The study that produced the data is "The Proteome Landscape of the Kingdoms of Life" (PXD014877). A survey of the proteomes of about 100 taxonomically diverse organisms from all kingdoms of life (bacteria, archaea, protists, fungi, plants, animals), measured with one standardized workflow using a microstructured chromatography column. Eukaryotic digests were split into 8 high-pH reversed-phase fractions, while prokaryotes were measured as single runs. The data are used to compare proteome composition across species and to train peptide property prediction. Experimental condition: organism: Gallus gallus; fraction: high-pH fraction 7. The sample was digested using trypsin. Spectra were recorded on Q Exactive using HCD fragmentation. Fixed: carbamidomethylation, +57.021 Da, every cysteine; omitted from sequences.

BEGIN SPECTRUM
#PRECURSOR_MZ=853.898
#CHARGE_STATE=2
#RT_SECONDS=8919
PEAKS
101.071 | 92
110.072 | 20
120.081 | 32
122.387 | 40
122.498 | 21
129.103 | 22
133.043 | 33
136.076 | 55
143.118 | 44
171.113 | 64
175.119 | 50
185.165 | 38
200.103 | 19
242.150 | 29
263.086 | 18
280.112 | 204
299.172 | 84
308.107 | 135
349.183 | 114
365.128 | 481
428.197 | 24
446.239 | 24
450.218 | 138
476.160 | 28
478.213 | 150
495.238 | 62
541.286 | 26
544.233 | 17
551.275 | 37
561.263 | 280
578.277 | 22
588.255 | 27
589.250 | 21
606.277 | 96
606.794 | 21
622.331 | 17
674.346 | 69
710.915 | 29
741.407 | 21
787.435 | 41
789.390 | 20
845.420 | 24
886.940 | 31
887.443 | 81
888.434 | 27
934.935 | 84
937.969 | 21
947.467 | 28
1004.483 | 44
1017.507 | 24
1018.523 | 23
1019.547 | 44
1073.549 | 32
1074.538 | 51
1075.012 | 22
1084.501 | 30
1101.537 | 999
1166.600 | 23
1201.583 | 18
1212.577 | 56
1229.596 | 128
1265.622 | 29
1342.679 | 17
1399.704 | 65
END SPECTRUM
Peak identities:
101.071,imm(Q)
120.081,imm(F)
133.043,a1
143.118,int GL-CO
171.113,int GL
175.119,y1
242.150,int LQ
280.112,a2
299.172,int GLQ
308.107,b2
349.183,y3
365.128,b3
428.197,int PGCL
446.239,int FGLQ
450.218,a4
478.213,b4
544.233,y5-NH3
551.275,y10(2+)
561.263,y5
578.277,a5
588.255,b5-H2O
589.250,b5-NH3
606.277,b5
606.794,y11-NH3(2+)
674.346,y6
787.435,y7
947.467,y8
1004.483,y9
1084.501,y10-NH3
1101.537,y10
1212.577,y11-NH3
1229.596,y11
1342.679,y12
1399.704,y13
Shortlist:
1. CFGLQPGCLLPDSSR [0.90]
Elemental formula: C72H115N21O23S2
Protein match: Thimet oligopeptidase (THOP1, A0A8V1AES1)
Protein's organism: Gallus gallus
Stretches of unproven order: C1-F2, P11-D12